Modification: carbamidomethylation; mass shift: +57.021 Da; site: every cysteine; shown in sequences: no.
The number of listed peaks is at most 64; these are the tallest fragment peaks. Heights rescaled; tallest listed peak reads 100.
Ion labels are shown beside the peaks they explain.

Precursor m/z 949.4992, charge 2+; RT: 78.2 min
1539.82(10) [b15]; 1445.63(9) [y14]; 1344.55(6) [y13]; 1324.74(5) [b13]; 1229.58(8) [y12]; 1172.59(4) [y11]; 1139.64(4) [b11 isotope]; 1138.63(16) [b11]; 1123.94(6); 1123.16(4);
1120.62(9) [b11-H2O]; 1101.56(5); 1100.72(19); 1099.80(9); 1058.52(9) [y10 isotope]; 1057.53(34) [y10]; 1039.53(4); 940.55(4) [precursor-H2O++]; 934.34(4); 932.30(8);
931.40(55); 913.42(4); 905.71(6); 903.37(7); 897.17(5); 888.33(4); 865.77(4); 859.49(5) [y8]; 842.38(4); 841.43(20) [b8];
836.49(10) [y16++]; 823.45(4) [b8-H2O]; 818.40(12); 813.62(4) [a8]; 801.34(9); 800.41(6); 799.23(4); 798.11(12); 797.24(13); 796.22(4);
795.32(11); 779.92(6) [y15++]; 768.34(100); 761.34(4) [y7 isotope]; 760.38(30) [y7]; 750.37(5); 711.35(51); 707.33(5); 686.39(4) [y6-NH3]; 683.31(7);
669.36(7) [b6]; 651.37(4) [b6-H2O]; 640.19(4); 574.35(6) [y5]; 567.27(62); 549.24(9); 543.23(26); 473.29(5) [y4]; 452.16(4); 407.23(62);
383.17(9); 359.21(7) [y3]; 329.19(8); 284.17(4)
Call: IILLTDGDPTVGETNPRS, probability 0.99
Mods: none; Elemental formula: C81H136N22O30; Calculated monoisotopic mass: 1896.9793 Da; Error: +2.4 ppm; Species: Homo sapiens; Measured neutral mass: 1896.984 Da; Stretches of unproven order: P9-T10, G12-E13, P16-S18

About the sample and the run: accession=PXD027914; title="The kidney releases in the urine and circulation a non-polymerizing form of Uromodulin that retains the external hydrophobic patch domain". The sample was sourced from Homo sapiens. Sample conditions: method: Orbitrap Fusion Lumos, chymotrypsin digest, CID. Enzyme: chymotrypsin. Fragmentation: CID. Fragment masses are of low resolution, good to about 0.5 m/z.